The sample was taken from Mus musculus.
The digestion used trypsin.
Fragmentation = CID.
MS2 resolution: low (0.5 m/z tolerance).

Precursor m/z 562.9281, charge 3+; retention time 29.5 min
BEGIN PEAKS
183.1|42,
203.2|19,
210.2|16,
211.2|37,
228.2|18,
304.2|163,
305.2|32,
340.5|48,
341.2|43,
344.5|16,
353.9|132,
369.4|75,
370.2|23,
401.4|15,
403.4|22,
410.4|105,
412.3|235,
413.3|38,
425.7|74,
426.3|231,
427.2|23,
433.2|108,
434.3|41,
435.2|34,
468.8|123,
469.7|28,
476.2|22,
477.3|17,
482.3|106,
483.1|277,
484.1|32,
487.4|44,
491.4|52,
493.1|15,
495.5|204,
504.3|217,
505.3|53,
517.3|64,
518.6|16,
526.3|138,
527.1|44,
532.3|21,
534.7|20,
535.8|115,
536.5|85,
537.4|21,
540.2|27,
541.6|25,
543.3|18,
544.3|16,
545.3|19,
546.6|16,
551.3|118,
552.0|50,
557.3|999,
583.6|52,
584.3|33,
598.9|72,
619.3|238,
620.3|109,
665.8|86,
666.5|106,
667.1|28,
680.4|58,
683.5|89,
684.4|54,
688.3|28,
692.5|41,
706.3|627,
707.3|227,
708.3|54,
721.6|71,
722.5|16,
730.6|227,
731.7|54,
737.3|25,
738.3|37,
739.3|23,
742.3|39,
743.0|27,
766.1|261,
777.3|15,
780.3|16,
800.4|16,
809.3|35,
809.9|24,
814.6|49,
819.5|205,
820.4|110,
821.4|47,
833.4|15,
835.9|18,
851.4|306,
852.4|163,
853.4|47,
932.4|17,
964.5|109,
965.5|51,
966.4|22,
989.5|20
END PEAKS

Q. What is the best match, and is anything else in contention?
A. QVEGM(+15.99)HGLISDAEER
Reliability: 99%

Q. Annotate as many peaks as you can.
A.
- 304.2: y2
- 353.9: y6 2+
- 410.4: y7 2+
- 433.2: y3
- 434.3: y3 iso1
- 482.3: b9-H2O 2+
- 495.5: y9 2+
- 504.3: y4
- 505.3: y4 iso1
- 526.3: b10-NH3 2+ or b10-H2O 2+
- 557.3: prec-H2O 3+
- 619.3: y5
- 620.3: y5 iso1
- 665.8: y12 2+
- 683.5: b13-H2O 2+
- 688.3: y6-H2O
- 706.3: y6
- 707.3: y6 iso1
- 730.6: y13 2+
- 737.3: b7-H2O
- 819.5: y7
- 820.4: y7 iso1
- 964.5: b9-NH3
- 965.5: b9-NH3 iso1
- 989.5: y9

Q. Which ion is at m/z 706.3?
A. m/z 706.3 represents y6, namely the last 6 residues (SDAEER), charge 1+.

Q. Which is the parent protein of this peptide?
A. Keratin, type II cytoskeletal 1b (Krt77, Q6IFZ6), residues 405 to 419.